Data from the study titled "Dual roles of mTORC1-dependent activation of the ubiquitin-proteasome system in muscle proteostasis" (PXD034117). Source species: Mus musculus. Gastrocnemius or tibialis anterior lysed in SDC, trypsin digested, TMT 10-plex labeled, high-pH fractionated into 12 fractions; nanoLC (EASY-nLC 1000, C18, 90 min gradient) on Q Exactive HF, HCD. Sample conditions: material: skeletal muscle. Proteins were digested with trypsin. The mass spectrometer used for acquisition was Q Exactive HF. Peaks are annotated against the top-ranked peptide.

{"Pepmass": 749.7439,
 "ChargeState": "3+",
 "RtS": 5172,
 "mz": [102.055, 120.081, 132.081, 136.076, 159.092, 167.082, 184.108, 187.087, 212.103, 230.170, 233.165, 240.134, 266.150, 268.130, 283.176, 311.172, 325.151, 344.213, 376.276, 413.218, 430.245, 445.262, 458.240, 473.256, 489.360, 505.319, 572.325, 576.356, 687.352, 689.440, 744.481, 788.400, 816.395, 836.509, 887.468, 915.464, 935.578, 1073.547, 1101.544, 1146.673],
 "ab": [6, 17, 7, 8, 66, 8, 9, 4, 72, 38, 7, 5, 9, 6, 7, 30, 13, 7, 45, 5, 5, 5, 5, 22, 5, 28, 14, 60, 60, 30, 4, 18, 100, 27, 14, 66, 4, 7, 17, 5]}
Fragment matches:
| m/z | ion |
|---|---|
| 376.276 | y1 +K[+229.1629] |
| 505.319 | y2 +E |
| 576.356 | y3 +A |
| 689.440 | y4 +I |
| 836.509 | y5 +F |
| 935.578 | y6 +V |
| 1146.673 | y8 +PN |
| 344.213 | b1 +[+229.1629]-N |
| 473.256 | b2 +E |
| 572.325 | b3 +V |
| 687.352 | b4 +D |
| 816.395 | b5 +E |
| 915.464 | b6 +V |
| 1101.544 | b7 +W |
| 445.262 | a2 |
| 788.400 | a5 |
| 887.468 | a6 |
| 1073.547 | a7 |
| 184.108 | int. PN-CO |
| 212.103 | int. PN |
| 311.172 | int. PNV |
| 458.240 | int. PNVF |
| 102.055 | immonium E |
| 120.081 | immonium F |
| 159.092 | immonium W |
| 230.170 | cleaved tag |
Sequence: [+229.1629]-NEVDEVWPNVFIAEK[+229.1629]
Match confidence: high, 99%
Runners-up: n/a
Mods: a TMT 6/10/11-plex tag on the N-terminus and a TMT 6/10/11-plex tag on K15
Chemical formula: C98[13C]8H161N21[15N]2O30
Monoisotopic mass: 2246.1989 Da
Intensity explained: 89%
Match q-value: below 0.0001
Stretches of unproven order: P8-N9